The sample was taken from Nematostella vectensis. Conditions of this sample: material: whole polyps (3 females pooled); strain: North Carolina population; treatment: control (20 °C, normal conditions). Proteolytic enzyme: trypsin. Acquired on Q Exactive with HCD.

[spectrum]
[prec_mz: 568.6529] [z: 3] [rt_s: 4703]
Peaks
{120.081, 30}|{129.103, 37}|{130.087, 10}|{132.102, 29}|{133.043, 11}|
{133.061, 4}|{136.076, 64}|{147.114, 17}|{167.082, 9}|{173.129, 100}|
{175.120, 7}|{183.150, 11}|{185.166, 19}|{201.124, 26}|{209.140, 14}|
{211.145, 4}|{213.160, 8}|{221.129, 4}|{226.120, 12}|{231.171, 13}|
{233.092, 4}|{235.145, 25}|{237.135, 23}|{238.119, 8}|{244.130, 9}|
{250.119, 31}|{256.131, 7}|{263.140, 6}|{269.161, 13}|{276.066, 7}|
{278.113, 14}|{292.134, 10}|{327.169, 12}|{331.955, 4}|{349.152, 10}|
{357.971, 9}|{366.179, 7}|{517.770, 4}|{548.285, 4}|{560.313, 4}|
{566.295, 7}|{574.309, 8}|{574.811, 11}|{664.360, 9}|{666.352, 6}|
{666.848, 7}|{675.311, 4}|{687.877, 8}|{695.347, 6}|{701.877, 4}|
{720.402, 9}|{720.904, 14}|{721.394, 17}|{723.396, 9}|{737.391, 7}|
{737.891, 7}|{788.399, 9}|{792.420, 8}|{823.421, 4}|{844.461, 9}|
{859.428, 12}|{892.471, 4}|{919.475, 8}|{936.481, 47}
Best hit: HVETVEKNPLPSAAVL, very strong
Elemental formula: C76H126N20O24; Mass error: +6.7 ppm; Intensity explained: 20%; Bond coverage: 10 of 15; Precursor neutral mass: 1702.937 Da; Order not fixed by the main ion series: H1-V2, T4-V5, K7-P9, P11-S12
Identified fragments: 132.102 y1, 237.135 b2, 209.140 a2, 231.171 y2, 574.811 b10 2+ iso1, 213.160 y2-H2O, 574.309 b10 2+, 919.475 b8-H2O, 737.891 b14 2+ iso1, 566.295 b5, 737.391 b14 2+, 666.848 b12 2+ iso1, 366.179 b3, 666.352 b12 2+, 695.347 b6, 517.770 b9 2+, 548.285 b5-H2O, 701.877 b13 2+